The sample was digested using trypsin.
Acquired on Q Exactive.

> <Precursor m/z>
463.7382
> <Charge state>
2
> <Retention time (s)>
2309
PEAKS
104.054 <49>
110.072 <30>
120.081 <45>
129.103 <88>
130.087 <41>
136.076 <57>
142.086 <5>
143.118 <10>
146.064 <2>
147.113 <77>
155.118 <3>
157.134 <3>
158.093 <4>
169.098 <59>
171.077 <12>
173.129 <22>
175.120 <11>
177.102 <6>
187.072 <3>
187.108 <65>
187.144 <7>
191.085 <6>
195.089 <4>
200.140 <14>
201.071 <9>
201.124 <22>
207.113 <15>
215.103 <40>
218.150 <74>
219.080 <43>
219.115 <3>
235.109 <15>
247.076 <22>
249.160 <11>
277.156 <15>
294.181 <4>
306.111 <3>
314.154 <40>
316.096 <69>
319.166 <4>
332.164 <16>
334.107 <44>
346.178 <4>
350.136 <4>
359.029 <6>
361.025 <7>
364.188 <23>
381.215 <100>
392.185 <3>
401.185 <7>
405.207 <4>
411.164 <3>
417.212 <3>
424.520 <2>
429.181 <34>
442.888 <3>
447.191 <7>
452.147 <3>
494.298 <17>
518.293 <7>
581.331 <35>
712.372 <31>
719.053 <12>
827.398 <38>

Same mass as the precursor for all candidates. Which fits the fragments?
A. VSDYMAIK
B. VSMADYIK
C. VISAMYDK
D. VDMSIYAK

Option D, VDMSIYAK. Number of matched b and y ions: 3 for A, 3 for B, 2 for C and 8 for D.

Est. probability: 99%
Peaks accounted for: 104.054 imm(M), 129.103 y1-H2O+, 130.087 y1-NH3+, 136.076 imm(Y), 147.113 y1+, 187.108 a2+, 191.085 internal MS-CO, 200.140 y2-H2O+, 201.071 internal MS-H2O, 201.124 y2-NH3+, 207.113 internal YA-CO, 215.103 b2+, 218.150 y2+, 219.080 internal MS, 235.109 internal YA, 247.076 internal DM, 249.160 internal IY-CO, 277.156 internal IY, 314.154 internal MSI-H2O, 316.096 internal DMS-H2O, 332.164 internal MSI, 334.107 internal DMS, 364.188 y3-NH3+, 381.215 y3+, 447.191 internal DMSI, 494.298 y4+, 581.331 y5+, 712.372 y6+, 827.398 y7+